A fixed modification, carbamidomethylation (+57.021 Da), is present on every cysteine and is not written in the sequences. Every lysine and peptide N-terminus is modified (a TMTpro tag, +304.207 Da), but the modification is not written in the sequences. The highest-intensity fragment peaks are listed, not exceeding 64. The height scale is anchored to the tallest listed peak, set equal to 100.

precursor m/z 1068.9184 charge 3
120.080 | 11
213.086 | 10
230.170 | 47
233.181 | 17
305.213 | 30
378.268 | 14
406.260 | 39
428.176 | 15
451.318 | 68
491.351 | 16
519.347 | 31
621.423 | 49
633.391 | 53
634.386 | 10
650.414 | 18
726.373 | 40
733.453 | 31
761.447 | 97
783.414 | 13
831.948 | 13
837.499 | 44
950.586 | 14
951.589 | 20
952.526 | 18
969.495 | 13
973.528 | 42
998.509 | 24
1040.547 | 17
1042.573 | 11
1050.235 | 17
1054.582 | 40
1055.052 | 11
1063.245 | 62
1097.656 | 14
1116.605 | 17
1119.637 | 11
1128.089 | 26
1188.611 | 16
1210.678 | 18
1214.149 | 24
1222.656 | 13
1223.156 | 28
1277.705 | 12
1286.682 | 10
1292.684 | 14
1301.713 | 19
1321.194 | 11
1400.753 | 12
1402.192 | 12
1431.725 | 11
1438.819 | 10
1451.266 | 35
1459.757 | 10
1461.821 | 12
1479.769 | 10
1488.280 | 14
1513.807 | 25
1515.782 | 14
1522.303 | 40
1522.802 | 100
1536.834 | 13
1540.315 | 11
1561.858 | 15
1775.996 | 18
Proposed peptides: unassigned
Observed mass: 3203.733 Da

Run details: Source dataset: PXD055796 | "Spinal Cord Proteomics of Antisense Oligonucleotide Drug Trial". The sample was prepared from Homo sapiens. Sample details: run type: fraction series; material: spinal cord tissue; extract: high-pH reversed-phase peptide fraction; fraction: 05. Digestion was done with trypsin. Acquisition details: instrument Orbitrap Astral, fragmentation HCD.